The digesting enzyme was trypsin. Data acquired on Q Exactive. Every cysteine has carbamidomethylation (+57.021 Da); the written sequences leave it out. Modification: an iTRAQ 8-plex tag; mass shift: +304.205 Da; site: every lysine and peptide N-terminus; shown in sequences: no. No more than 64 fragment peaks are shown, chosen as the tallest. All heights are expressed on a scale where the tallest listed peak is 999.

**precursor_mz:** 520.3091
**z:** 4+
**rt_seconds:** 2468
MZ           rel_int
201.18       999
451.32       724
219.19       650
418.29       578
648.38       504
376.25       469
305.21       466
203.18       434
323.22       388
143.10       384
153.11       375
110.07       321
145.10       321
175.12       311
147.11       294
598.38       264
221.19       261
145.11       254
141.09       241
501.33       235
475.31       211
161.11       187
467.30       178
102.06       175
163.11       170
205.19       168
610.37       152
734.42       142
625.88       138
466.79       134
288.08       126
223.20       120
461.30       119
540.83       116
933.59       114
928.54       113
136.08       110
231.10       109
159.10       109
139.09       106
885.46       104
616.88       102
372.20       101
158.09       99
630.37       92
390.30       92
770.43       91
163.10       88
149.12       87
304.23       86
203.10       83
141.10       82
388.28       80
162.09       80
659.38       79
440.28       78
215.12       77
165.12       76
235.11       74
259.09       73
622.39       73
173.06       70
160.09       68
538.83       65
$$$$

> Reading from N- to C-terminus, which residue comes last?
Lysine (K)

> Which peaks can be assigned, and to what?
{"y1 +K": 451.32, "y2 +F": 598.38, "y4 +GD": 770.43, "y5 +D": 885.46, "y6(2+) +K": 659.38, "b1 +I": 418.29, "b3 +TE": 648.38, "b2-H2O": 501.33, "b3-H2O": 630.37, "a1": 390.30, "DGD internal": 288.08, "immonium E": 102.06, "intact tag": 305.21}

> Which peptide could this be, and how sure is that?
ITEIKDGDFK (confidence 99%)

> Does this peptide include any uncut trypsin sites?
1; cleavage was missed after K5.